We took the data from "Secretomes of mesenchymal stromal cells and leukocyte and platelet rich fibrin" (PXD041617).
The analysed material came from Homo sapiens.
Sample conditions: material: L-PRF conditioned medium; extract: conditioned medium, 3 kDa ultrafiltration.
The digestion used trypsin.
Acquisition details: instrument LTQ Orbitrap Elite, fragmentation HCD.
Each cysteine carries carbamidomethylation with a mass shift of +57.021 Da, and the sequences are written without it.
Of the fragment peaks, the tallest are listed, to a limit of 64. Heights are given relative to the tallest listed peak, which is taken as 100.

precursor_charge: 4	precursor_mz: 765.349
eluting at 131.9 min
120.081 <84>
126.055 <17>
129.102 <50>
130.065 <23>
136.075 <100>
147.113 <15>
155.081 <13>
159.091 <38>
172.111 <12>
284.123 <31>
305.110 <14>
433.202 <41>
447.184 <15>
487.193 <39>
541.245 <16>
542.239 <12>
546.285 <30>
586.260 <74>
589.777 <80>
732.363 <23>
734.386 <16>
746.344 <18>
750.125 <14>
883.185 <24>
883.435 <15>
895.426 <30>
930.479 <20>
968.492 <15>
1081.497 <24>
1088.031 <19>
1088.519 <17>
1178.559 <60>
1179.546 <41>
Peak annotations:
136.08,imm Y
120.08,imm F
589.78,y10²⁺
586.26,b6
1178.56,y10
129.10,y1-H2O
433.20,y4
487.19,b5
159.09,imm W
284.12,int(PGE)
546.29,y5
895.43,y7
1081.50,y9
732.36,y6
746.34,y13-NH3²⁺
541.25,y9²⁺
447.18,int(PGEY)
147.11,y1
155.08,int(PG)
Proposed peptide: [-17.0265]-QGFGNVATNTDGKNYCGLPGEYWLGNDK [fairly high]
Monoisotopic mass: 3057.3563 Da
Share of listed intensity explained: 75%
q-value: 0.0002
Protein: Fibrinogen beta chain (FGB, P02675)
Position in protein: 301-328
Protein's organism: Homo sapiens
Measured neutral mass: 3057.367 Da
Residues the ladder does not order: Q1-N5, A7-L18, G20-E21, G25-D27